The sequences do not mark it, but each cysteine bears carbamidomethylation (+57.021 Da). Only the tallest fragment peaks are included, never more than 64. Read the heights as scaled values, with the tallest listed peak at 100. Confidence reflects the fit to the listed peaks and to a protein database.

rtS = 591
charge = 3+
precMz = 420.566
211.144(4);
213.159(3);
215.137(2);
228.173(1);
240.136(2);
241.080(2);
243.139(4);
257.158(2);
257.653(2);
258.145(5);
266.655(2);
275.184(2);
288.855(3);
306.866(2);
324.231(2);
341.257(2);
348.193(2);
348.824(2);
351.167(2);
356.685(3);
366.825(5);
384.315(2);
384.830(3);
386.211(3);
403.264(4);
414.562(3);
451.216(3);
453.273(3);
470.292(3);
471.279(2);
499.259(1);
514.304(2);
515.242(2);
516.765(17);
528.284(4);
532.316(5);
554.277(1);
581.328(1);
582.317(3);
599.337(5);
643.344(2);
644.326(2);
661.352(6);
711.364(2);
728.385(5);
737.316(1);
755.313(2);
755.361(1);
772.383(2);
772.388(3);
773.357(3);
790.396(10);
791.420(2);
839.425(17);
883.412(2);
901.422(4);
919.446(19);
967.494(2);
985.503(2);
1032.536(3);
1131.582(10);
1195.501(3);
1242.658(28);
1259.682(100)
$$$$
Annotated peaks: 403.264 = y3, 532.316 = y4, 266.655 = y4(2+), 661.352 = y5, 790.396 = y6, 919.446 = y7, 1032.536 = y8, 516.765 = y8(2+), 1131.582 = y9, 228.173 = b2, 341.257 = b3, 470.292 = b4, 599.337 = b5, 728.385 = b6, 985.503 = b8, 258.145 = y2-NH3, 514.304 = y4-H2O, 257.653 = y4-H2O(2+), 643.344 = y5-H2O, 644.326 = y5-NH3, 772.383 = y6-H2O, 773.357 = y6-NH3, 901.422 = y7-H2O, 451.216 = y7-H2O(2+), 211.144 = b2-NH3, 324.231 = b3-NH3, 453.273 = b4-NH3, 581.328 = b5-H2O, 582.317 = b5-NH3, 711.364 = b6-NH3, 839.425 = b7-H2O, 967.494 = b8-H2O, 414.562 = p-H2O(3+), 1259.682 = p, 213.159 = internal-VI
Putative IDs:
1. KVIEEEEKQK	0.99
PTMs: none
Elemental formula: C54H94N14O20
Monoisotopic mass: 1258.6769 Da
Explained intensity: 73%
Bonds covered: 8 of 9
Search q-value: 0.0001
Observed mass: 1258.676 Da
Residues the ladder does not order: Q9-K10

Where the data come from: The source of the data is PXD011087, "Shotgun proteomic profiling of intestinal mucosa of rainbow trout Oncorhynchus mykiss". Sample species: Oncorhynchus mykiss. Posterior intestinal mucosa scraped, pooled from 3 fish, lysed in urea/thiourea/CHAPS buffer, FASP digestion with trypsin/Lys-C, iRT peptides spiked; microflow C18 LC on TripleTOF 5600+, information-dependent acquisition (Top-40) for library, SWATH for quantification. Sample conditions: material: posterior intestinal mucosa; treatment: mock exposure (sterile tryptic soya broth); time: 3 days post exposure; extract: FASP tryptic digest. Proteolysis was carried out with trypsin. What were the spectra measured on? TripleTOF 5600.